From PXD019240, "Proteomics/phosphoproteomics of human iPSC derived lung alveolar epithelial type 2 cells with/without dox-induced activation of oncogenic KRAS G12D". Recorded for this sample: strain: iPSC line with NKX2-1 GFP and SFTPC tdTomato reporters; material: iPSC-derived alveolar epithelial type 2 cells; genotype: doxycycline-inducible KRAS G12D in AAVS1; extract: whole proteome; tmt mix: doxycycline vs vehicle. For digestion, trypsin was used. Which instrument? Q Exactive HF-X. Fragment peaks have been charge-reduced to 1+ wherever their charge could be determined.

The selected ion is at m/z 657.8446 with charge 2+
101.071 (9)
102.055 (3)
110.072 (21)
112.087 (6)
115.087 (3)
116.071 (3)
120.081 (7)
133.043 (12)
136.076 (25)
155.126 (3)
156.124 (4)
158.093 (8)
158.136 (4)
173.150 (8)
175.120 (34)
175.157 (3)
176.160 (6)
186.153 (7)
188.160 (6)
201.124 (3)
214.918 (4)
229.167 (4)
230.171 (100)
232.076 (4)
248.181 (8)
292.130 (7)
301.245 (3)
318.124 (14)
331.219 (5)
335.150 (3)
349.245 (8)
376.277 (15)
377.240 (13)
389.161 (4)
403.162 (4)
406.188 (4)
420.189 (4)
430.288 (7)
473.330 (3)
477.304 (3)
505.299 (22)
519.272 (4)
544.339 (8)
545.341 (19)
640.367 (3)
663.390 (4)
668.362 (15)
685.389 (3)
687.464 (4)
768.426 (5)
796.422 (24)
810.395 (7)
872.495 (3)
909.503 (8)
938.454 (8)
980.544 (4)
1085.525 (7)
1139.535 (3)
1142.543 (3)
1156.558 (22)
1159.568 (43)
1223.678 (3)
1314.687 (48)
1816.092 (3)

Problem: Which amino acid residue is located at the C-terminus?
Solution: Arginine, written R.

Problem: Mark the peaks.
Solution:
y1 +R	175.120
y2 +C[Carbamidomethyl]	335.150
y3 +A	406.188
y4 +L	519.272
y6 +YQ	810.395
y7 +Q	938.454
b1 +[TMT6plex]-F	377.240
b2 +Q	505.299
b3 +Y	668.362
b4 +Q	796.422
b5 +L	909.503
b6 +A	980.544
y1-NH3	158.093
y2-NH3	318.124
y3-NH3	389.161
a1	349.245
a2	477.304
a3	640.367
a4	768.426
parent	1314.687
int. QYQ	420.189
imm. Q	101.071
imm. R-NH3	112.087
imm. F	120.081
imm. C(cam)	133.043
imm. Y	136.076
cleaved tag	230.171

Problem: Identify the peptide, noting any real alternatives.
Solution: [TMT6plex]-FQYQLAC[Carbamidomethyl]R (0.99)

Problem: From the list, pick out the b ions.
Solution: b1, b2, b3, b4, b5 and b6.